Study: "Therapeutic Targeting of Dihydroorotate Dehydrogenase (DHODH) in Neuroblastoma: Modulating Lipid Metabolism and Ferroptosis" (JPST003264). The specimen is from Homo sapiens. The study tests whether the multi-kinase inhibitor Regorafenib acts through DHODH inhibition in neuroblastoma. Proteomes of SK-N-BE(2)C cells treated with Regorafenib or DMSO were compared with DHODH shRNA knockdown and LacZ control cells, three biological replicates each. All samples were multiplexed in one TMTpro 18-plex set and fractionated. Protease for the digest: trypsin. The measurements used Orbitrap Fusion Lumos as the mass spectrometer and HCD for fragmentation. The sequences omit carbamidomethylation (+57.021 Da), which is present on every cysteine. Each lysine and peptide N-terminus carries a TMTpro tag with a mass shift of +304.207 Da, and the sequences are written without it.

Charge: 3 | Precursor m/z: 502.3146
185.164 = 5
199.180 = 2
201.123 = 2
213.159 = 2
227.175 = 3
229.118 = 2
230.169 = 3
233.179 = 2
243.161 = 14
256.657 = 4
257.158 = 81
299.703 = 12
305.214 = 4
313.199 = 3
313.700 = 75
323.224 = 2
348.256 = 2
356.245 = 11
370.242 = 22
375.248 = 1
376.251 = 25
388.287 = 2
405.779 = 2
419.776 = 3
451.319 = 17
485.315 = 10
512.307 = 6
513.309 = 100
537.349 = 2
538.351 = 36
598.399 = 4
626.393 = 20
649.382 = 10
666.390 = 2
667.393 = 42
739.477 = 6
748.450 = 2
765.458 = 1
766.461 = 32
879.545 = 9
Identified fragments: y1 +K = 451.319, y2 +S = 538.351, y4 +EV = 766.461, y5 +L = 879.545, b3 +HLA = 626.393, b3 2+ = 313.700, b4 +L = 739.477, b4 2+ = 370.242, y4-H2O = 748.450, b2-H2O = 537.349, a3 = 598.399, whole tag = 305.214
Proposed peptide: HLALEVSK
Posterior probability: 45%
Alternative assignments: HLLAVESK - 25%